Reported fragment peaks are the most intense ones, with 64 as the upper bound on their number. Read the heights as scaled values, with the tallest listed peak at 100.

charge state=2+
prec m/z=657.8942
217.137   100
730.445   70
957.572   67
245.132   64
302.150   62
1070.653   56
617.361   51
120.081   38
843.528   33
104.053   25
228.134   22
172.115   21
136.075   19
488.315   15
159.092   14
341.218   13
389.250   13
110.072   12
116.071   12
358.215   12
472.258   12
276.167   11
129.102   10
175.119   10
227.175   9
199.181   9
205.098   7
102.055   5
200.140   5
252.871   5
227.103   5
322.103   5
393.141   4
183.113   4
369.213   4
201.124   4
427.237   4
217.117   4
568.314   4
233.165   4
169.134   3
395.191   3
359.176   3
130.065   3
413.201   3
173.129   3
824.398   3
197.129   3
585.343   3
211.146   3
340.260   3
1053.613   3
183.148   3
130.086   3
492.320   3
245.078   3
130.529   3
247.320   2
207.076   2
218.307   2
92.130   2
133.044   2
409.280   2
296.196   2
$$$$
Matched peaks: 175.119 y1, 276.167 y2, 389.250 y3, 488.315 y4, 617.361 y5, 730.445 y6, 843.528 y7, 957.572 y8, 1070.653 y9, 245.132 b2, 358.215 b3, 472.258 b4, 585.343 b5, 568.314 b5-NH3, 217.137 a2, 199.181 int. LL-CO, 200.140 int. LN-CO, 227.175 int. LL, 228.134 int. LN, 341.218 int. LLN, 102.055 imm E, 104.053 imm M
Best candidate: MLLNLLEVLTR
Estimated probability: 0.99
Modifications: none; Formula: C59H107N15O16S; Calculated mass: 1313.7741 Da; Matched intensity: 67%; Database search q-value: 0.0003; Neutral mass: 1313.774 Da; Order not fixed by the main ion series: M1-L2

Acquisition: Sample from Nematostella vectensis. Proteolytic enzyme: trypsin. MS used: Q Exactive. These are deconvoluted peaks, so an ion of higher charge, the precursor included, can appear at its 1+ m/z.